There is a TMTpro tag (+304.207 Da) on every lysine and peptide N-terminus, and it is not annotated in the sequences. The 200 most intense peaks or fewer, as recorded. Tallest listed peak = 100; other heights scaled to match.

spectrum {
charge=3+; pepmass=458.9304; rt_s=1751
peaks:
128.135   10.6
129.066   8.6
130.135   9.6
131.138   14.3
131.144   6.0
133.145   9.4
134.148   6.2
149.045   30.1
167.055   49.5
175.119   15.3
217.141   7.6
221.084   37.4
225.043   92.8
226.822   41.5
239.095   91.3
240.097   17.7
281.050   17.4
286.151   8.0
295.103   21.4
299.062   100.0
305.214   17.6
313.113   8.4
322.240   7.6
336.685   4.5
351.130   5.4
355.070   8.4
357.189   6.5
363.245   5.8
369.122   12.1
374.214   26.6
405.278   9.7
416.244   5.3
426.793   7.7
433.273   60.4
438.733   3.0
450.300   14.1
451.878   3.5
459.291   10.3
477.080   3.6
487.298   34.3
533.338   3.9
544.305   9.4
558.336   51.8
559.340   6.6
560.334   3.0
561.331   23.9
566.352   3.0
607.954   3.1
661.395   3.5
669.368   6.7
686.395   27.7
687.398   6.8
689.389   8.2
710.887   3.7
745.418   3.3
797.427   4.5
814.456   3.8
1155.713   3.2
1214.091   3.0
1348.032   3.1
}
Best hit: QQQQALAQR
How sure: 0.99
Modified residues: only the fixed ones
Chemical formula: C51[13C]7H100N18[15N]2O18
Precursor mass error: -0.5 ppm
Matched intensity: 38%
Backbone bonds with an ion: 7 of 8
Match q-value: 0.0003
Residues the ladder does not order: A7-Q8
Explained peaks:
ion	m/z
reporter ion	128.135
reporter ion	130.135
reporter ion	131.138
reporter ion	131.144
reporter ion	133.145
reporter ion	134.148
y(1)	175.119
y(2)-NH3	286.151
cleaved tag	305.214
y(3)-NH3	357.189
y(3)	374.214
a(1)	405.278
b(1)	433.273
y(4)	487.298
a(2)	533.338
b(2)-NH3	544.305
y(5)	558.336
y(5) 13C	559.340
b(2)	561.331
a(3)	661.395
y(6)-NH3	669.368
y(6)	686.395
y(6) 13C	687.398
b(3)	689.389
y(7)-NH3	797.427
y(7)	814.456

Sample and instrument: enzyme=trypsin. What were the spectra measured on? Orbitrap Fusion Lumos.